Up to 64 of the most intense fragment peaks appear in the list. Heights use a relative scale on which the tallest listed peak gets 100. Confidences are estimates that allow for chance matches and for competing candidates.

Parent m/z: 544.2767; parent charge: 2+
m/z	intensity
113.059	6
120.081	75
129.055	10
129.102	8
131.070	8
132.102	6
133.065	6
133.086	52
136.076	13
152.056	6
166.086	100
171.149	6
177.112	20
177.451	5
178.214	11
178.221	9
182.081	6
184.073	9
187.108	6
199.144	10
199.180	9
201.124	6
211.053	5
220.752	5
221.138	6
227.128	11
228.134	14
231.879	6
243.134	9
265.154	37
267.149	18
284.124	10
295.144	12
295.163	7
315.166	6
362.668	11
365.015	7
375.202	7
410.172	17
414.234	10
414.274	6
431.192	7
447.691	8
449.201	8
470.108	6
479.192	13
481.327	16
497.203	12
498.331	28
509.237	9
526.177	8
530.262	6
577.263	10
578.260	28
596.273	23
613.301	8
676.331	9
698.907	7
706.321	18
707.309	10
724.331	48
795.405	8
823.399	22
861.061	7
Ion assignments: 166.09 -> y1, 265.15 -> y2, 295.14 -> b2, 410.17 -> b3, 497.20 -> b4, 596.27 -> b5, 724.33 -> b6, 823.40 -> b7, 479.19 -> b4-H2O, 578.26 -> b5-H2O, 706.32 -> b6-H2O, 707.31 -> b6-NH3, 267.15 -> a2, 795.41 -> a7, 171.15 -> int(VV-CO), 187.11 -> int(SV), 199.14 -> int(VV), 228.13 -> int(VQ), 315.17 -> int(SVQ), 414.23 -> int(SVQV), 449.20 -> int(FDSV), 120.08 -> imm F
Candidate: FFDSVQVVF
Probability: 0.99
Formula: C54H74N10O14
Monoisotopic mass: 1086.5386 Da
Share of listed intensity explained: 55%
Backbone bonds with an ion: 7 of 8
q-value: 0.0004
From protein: Signal peptide peptidase-like 3 (SPPL3, Q8TCT6)
Location: 90-98

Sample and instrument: This sample is of Homo sapiens origin. Recorded for this sample: extract: HLA-I bound peptides (immunoprecipitation). Enzyme: none (no digestion step). Fragmentation was carried out by HCD, with Orbitrap Fusion Lumos as the instrument.